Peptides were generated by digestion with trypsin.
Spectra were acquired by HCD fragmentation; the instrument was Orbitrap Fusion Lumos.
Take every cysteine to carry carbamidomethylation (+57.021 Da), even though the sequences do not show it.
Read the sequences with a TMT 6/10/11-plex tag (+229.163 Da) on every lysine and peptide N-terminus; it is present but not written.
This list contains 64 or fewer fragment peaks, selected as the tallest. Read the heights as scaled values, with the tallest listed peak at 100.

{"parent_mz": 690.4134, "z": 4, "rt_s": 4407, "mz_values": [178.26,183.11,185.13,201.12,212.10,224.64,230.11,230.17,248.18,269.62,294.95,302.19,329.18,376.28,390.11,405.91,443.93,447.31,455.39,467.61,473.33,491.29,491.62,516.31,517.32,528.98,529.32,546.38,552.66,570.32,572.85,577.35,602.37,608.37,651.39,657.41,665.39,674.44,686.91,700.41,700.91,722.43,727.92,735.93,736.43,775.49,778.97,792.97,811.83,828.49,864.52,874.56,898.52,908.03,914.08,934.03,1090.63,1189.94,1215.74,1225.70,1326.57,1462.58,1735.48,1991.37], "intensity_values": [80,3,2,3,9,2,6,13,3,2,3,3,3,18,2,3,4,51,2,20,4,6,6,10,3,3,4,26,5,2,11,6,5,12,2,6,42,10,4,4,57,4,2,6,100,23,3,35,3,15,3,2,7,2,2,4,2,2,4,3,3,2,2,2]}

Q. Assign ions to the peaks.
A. 376.28 = y1, 447.31 = y2, 546.38 = y3, 674.44 = y4, 775.49 = y5, 874.56 = y6, 864.52 = y16(2+), 516.31 = b5(2+), 572.85 = b6(2+), 1215.74 = b7, 608.37 = b7(2+), 665.39 = b8(2+), 700.91 = b9(2+), 736.43 = b10(2+), 792.97 = b11(2+), 828.49 = b12(2+), 657.41 = y4-NH3, 727.92 = b10-NH3(2+), 898.52 = b14-H2O(2+), 934.03 = b15-H2O(2+), 183.11 = int. VT-H2O, 185.13 = int. IA, 201.12 = int. VT, 212.10 = int. TQ-H2O, 230.11 = int. TQ, 329.18 = int. VTQ, 230.17 = intact tag

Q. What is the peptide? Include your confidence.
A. {"SKLEDIANAALAASAVTQVAK": "99%"}